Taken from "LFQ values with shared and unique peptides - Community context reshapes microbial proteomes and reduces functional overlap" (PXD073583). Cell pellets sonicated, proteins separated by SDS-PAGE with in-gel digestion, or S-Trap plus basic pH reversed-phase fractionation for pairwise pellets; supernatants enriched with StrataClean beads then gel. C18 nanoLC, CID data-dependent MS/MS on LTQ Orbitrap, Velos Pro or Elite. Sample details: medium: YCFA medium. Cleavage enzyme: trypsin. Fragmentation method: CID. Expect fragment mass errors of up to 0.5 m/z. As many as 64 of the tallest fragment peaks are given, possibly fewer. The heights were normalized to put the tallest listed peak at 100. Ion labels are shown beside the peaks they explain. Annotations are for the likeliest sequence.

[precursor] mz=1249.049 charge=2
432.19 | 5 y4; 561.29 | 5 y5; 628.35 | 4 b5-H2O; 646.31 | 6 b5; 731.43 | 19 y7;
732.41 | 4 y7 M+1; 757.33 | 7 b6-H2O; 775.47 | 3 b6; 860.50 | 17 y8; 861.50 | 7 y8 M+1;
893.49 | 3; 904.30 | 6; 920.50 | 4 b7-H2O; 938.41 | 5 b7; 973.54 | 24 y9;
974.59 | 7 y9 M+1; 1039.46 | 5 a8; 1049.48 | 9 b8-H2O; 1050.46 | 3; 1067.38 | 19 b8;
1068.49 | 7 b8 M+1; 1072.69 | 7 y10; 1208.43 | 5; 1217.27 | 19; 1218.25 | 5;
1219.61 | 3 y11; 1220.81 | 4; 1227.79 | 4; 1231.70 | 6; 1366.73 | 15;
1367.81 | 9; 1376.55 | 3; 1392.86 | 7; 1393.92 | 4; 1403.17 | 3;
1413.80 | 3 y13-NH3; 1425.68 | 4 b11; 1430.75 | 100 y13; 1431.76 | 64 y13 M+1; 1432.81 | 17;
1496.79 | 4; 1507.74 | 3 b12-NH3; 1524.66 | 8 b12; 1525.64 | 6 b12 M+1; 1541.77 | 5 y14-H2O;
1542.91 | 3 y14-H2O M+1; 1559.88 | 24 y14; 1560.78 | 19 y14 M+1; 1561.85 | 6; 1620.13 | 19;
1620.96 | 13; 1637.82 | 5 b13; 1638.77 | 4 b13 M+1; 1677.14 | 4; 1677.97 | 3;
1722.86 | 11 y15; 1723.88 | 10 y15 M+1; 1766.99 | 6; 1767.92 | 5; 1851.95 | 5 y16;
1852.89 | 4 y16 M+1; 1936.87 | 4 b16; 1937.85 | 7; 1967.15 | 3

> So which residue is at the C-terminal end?
Arginine, i.e. R.

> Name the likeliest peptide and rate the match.
YGFYDEYEPNM(+15.99)VLEGIEGAER
Chance of being right: 99%

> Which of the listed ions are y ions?
y4, y5, y7, y8, y9, y10, y11, y13, y14, y15 and y16.

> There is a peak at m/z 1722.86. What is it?
What appears at m/z 1722.86 is y15, namely the last 15 residues (YEPNMVLEGIEGAER), charge 1+.

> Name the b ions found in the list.
b5, b6, b7, b8, b11, b12, b13 and b16.

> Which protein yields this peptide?
Phosphoglucomutase (SAMN02745229_01555, A0A1M5YL40, Butyrivibrio fibrisolvens), residues 457 to 477.